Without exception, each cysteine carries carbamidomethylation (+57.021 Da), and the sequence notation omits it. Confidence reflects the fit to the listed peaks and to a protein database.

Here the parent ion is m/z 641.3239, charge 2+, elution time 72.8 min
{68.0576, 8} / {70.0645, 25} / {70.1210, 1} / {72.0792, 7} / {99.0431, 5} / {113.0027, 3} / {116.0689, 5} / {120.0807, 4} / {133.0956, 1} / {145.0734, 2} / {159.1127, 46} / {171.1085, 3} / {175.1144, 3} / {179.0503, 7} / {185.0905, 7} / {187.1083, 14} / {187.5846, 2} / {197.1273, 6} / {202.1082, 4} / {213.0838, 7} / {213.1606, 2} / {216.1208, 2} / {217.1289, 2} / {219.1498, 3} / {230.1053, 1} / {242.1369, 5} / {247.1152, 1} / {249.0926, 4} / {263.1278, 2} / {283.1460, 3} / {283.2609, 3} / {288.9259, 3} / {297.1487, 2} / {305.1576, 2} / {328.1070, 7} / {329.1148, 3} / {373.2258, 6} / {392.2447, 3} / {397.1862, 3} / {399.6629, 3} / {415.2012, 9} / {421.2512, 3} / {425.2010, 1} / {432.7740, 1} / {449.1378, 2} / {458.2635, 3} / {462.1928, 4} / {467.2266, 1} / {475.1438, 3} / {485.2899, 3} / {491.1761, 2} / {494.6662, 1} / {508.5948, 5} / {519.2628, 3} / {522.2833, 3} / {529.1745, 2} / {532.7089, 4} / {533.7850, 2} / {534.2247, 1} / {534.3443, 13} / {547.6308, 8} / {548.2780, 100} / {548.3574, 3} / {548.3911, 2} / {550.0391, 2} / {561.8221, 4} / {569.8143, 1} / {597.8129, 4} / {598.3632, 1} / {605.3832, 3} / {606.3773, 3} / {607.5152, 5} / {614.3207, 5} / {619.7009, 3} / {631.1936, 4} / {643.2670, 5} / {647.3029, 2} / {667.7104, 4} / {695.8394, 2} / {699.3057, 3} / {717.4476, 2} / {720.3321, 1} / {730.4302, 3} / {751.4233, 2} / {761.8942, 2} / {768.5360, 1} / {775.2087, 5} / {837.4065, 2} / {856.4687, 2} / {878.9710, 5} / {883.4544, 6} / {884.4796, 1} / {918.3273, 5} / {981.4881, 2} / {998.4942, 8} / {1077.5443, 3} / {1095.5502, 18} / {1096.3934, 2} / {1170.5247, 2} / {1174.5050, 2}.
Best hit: SVPDDYALVFR
Probability: 90%
Calculated monoisotopic mass: 1280.6401 Da
Mass error: -5.3 ppm
Explained intensity: 50%
Protein match: DUF192 domain-containing protein (BM92_06165, M0IZT8)
Stretches of unproven order: D4-Y6, V9-R11
Assigned peaks: 70.0645 = imm(P); 72.0792 = imm(V); 120.0807 = imm(F); 159.1127 = a(2); 187.1083 = b(2); 197.1273 = internal-VP; 213.1606 = internal-LV; 305.1576 = y(2)-NH3; 421.2512 = y(3); 491.1761 = internal-PDDY; 534.3443 = y(4); 548.2780 = y(9)++; 597.8129 = y(10)++; 605.3832 = y(5); 751.4233 = y(6)-NH3; 998.4942 = y(8); 1077.5443 = y(9)-H2O; 1095.5502 = y(9)

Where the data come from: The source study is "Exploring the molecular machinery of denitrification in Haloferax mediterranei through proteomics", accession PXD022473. Taxonomy: Haloferax mediterranei ATCC 33500. Sample details: strain: R-4 (ATCC 33500); material: membrane fraction (detergent micelles); genotype: wild type; treatment: anaerobic with 50 mM nitrate (denitrifying); time: 6 days anaerobic incubation; medium: 20% salt water with 0.5% yeast extract; extract: Triton X-100 solubilised membrane proteins; method: reversed-phase peptide LC, positive ESI QTOF, Auto MS/MS. The digestion used trypsin. The fragments were produced by CID.